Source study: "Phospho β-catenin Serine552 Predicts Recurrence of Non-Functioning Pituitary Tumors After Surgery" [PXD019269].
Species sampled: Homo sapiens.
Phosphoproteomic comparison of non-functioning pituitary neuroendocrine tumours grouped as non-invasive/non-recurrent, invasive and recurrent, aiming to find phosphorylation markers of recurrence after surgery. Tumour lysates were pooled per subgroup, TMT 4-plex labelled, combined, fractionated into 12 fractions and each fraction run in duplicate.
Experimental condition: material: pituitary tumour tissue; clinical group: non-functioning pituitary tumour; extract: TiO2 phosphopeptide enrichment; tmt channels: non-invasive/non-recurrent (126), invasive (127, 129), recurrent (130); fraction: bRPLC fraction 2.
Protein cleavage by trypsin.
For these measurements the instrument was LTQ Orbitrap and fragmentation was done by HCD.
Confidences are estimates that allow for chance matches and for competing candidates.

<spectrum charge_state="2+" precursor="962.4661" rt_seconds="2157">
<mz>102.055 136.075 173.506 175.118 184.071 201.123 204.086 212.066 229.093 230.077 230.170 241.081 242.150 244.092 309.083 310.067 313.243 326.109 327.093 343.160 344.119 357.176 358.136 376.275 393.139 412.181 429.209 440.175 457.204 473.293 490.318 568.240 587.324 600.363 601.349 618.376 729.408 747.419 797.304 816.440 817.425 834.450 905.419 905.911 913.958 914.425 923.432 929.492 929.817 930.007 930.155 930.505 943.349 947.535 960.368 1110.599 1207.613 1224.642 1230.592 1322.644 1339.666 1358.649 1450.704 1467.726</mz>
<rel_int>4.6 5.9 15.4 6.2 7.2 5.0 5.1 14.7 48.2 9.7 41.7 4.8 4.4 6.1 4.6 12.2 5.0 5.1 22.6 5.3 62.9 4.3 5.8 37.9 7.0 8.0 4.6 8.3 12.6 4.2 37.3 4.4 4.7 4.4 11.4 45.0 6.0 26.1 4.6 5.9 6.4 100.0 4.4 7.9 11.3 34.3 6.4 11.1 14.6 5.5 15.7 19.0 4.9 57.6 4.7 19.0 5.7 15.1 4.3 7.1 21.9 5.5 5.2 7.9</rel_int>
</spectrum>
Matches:
#1 NNDLQDNYLSEQNK(tmt) 99%
Monoisotopic mass: 1922.9173 Da; Precursor error: +0.2 ppm; Matched intensity: 79%; Bond coverage: 12 of 13; Neutral mass: 1922.918 Da; Residues whose order the peaks leave open: none
Peak assignments: imm. E 102.055, imm. Y 136.075, internal LS 201.123, b2-NH3 212.066, b2 229.093, internal ND 230.077, whole tag 230.170, internal LQ 242.150, internal QD 244.092, b3-H2O 326.109, b3-NH3 327.093, internal NDL 343.160, b3 344.119, internal DLQ 357.176, internal QDN 358.136, y1 376.275, internal DNY 393.139, a4 429.209, b4-NH3 440.175, b4 457.204, y2-NH3 473.293, y2 490.318, b5-NH3 568.240, y3-H2O 600.363, y3-NH3 601.349, y3 618.376, y4-H2O 729.408, y4 747.419, b7-NH3 797.304, y5-H2O 816.440, y5-NH3 817.425, y5 834.450, y6-NH3 930.505, y6 947.535, b8-NH3 960.368, y7 1110.599, y8-NH3 1207.613, y8 1224.642, y9-NH3 1322.644, y9 1339.666, y10-NH3 1450.704, y10 1467.726